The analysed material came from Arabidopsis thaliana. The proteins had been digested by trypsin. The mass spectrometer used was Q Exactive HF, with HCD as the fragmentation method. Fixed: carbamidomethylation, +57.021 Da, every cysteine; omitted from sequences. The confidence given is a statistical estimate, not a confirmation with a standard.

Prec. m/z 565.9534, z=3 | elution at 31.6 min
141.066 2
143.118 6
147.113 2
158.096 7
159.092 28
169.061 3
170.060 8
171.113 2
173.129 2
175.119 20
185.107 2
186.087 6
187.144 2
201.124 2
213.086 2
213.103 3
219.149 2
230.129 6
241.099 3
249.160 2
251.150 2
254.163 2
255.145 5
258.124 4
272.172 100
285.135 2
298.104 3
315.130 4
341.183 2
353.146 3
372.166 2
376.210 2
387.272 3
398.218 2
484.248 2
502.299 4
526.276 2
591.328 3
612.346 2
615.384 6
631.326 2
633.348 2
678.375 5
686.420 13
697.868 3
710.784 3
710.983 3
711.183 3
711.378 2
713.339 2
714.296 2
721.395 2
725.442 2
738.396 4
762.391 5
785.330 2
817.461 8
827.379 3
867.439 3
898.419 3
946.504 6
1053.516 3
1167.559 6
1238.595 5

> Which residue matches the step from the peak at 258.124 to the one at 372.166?
Observed 114.042, residue mass 114.043, matched to asparagine (N).

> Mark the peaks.
y1 +R	175.119
y2 +P	272.172
y4 +PD	484.248
y5 +K	612.346
b2 +WA	258.124
b3 +N	372.166
y2-18	254.163
y2-17	255.145
a2	230.129
internal-AN	186.087
internal-PD	213.086
internal-HL	251.150
internal-FH	285.135
internal-KPD	341.183
internal-FHL	398.218
imm(W)	159.092

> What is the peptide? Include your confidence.
1. WANWEFHLKPDPR - 99%

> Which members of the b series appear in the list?
b2 and b3.